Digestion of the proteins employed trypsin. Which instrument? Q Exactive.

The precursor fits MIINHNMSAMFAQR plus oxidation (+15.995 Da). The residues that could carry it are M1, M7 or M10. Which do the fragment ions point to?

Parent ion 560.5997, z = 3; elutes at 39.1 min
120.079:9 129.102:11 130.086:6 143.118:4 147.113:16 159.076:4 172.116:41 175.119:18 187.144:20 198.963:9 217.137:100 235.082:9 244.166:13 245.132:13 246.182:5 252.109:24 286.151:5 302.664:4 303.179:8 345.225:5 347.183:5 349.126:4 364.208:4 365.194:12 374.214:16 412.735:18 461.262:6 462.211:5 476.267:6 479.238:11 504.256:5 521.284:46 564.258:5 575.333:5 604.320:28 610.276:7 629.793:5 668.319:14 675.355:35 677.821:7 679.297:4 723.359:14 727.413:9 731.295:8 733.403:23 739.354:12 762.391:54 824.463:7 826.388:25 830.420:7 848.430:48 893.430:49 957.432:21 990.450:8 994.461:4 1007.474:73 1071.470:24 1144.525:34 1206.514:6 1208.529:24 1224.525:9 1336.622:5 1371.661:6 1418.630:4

Localized to M10: MIINHNMSAM[Oxidation]FAQR. The site that agrees with y5 at 668.319, y6 at 739.354 and y7 at 826.388 is M10 and not M7. The ions y7 at 826.388, y9 at 1071.470 and y10 at 1208.529 fit M10 and not M1.

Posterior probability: 0.99
Explained peaks: 175.119 [y1]; 303.179 [y2]; 374.214 [y3]; 521.284 [y4]; 668.319 [y5]; 739.354 [y6]; 826.388 [y7]; 957.432 [y8]; 1071.470 [y9]; 1208.529 [y10]; 245.132 [b2]; 723.359 [b6]; 286.151 [y2-NH3]; 504.256 [y4-NH3]; 604.320 [y5-CH4SO]; 675.355 [y6-CH4SO]; 762.391 [y7-CH4SO]; 893.430 [y8-CH4SO]; 1007.474 [y9-CH4SO]; 1144.525 [y10-CH4SO]; 1371.661 [y12-CH4SO]; 1418.630 [y12-NH3]; 462.211 [b8-H2O^2]; 994.461 [b9-H2O]; 217.137 [a2]; 365.194 [int INH]; 479.238 [int INHN]; 120.079 [immonium F]
Likely co-fragmented peptide: ASIDGTVMVAR (2+, m/z 560.30): 159.076 [b2]; 345.225 [y3]; 476.267 [y4]; 575.333 [y5]; 733.403 [y7]; 848.430 [y8]